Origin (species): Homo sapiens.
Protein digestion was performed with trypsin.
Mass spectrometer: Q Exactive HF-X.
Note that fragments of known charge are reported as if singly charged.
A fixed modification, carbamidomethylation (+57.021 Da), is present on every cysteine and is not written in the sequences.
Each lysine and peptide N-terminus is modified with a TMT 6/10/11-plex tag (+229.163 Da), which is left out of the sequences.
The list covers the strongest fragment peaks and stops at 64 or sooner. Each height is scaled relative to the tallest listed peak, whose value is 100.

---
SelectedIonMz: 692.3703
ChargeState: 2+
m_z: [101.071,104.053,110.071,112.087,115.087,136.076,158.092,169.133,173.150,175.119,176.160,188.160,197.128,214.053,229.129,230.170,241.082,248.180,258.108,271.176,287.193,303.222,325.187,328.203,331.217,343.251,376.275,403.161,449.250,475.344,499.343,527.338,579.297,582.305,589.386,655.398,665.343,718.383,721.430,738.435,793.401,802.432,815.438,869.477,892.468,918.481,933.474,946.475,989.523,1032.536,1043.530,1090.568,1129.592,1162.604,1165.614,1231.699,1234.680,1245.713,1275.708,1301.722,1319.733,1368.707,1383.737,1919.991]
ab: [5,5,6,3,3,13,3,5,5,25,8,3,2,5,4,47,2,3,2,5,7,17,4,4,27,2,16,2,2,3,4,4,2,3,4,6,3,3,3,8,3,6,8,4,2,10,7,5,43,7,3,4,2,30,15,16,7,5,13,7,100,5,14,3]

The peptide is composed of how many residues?
Peptide length = 9 residues.

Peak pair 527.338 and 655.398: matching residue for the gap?
The difference is 128.060, which corresponds to glutamine (Q), residue mass 128.059.

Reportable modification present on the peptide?
Yes, it has oxidation on M5.

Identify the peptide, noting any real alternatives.
TPVQM(+15.99)MYLR
Estimated confidence: 99%

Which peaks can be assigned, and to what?
101.071: immonium Q | 104.053: immonium M | 112.087: immonium R-NH3 | 136.076: immonium Y | 158.092: y1-NH3 | 175.119: y1 | 230.170: intact tag | 271.176: y2-NH3 | 303.222: a1 | 325.187: internal PVQ | 331.217: b1 | 499.343: a3 | 527.338: b3 | 582.305: y4 | 655.398: b4 | 665.343: y5-CH4SO | 738.435: b5-CH4SO | 793.401: y6-CH4SO | 802.432: b5 | 869.477: b6-CH4SO | 892.468: y7-CH4SO | 933.474: b6 | 989.523: y8-CH4SO | 1032.536: b7-CH4SO | 1383.737: precursor

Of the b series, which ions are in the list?
b1, b3, b4, b5 and b6.

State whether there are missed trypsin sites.
Zero.

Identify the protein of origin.
Plasminogen activator inhibitor 2 (SERPINB2, P05120), residues 230 to 238.

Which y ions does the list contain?
y1 and y4.